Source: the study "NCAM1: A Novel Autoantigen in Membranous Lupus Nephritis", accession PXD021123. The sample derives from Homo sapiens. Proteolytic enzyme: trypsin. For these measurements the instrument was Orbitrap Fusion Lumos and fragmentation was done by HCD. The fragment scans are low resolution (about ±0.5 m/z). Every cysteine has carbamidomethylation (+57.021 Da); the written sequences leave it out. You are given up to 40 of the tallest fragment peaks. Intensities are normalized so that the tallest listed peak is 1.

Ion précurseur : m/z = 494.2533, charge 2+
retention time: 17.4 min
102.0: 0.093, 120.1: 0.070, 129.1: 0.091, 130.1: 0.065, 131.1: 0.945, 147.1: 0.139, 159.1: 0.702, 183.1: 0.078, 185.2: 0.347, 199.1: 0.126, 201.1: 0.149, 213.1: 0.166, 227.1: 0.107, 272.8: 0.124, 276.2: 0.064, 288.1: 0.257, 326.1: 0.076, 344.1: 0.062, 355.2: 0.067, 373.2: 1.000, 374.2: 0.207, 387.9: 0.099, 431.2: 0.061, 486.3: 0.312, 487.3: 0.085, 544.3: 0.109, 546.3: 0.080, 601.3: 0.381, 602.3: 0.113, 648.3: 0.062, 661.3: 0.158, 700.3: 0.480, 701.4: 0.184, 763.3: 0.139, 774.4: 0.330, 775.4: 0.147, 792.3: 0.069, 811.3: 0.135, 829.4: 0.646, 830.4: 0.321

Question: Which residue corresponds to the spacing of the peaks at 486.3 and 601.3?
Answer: The interval measures 115.0 and matches aspartate (D), residue mass 115.0.

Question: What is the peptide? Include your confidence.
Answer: SAEVDLPEK
Probability: 0.99

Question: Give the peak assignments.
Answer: y1+ 147.1 | y2+ 276.2 | y3+ 373.2 | y4+ 486.3 | y5+ 601.3 | y6+ 700.3 | y7+ 829.4 | b2+ 159.1 | b3+ 288.1 | y1-H2O+ 129.1 | y3-H2O+ 355.2 | y7-H2O+ 811.3 | a2+ 131.1 | y3+ isotope 374.2 | y4+ isotope 487.3 | y5+ isotope 602.3 | y6+ isotope 701.4 | y7+ isotope 830.4

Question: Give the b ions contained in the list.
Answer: b2 and b3.

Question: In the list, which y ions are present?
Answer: y1, y2, y3, y4, y5, y6 and y7.